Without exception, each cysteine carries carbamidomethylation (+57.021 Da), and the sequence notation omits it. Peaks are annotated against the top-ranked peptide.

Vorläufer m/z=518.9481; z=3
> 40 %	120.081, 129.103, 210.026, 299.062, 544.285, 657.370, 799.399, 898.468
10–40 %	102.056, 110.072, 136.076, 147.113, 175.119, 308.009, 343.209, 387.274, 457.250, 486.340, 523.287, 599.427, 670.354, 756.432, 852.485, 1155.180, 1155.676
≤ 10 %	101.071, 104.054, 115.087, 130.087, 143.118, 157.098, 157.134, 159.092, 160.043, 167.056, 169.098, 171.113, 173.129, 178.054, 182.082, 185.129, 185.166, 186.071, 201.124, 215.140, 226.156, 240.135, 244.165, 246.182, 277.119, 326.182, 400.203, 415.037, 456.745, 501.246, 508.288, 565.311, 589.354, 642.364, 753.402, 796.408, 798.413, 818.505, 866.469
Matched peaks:
ion	m/z
y1 +R	175.119
y3 +PA	343.209
y4 +N	457.250
y5 +S	544.285
y6 +L	657.370
y7 +V	756.432
b2 +KP	226.156
b5 +EPA	523.287
b6 +F	670.354
b7 +E	799.399
b7^2	400.203
b8 +V	898.468
y3-NH3	326.182
b3-H2O^2	169.098
a6	642.364
internal LS-CO	173.129
internal LS	201.124
internal FE	277.119
imm(E)	102.056
imm(F)	120.081
Candidate: KPEPAFEVLSNPAR
Reliability: 99%
Bonds covered: 9 of 13; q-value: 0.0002; Neutral mass: 1553.822 Da; Order not fixed by the main ion series: K1-P2, E3-A5, P12-A13

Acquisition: The sample was obtained from Acanthamoeba castellanii str. Neff. Experimental condition: strain: Neff; material: purified mature cyst walls. Protease: trypsin.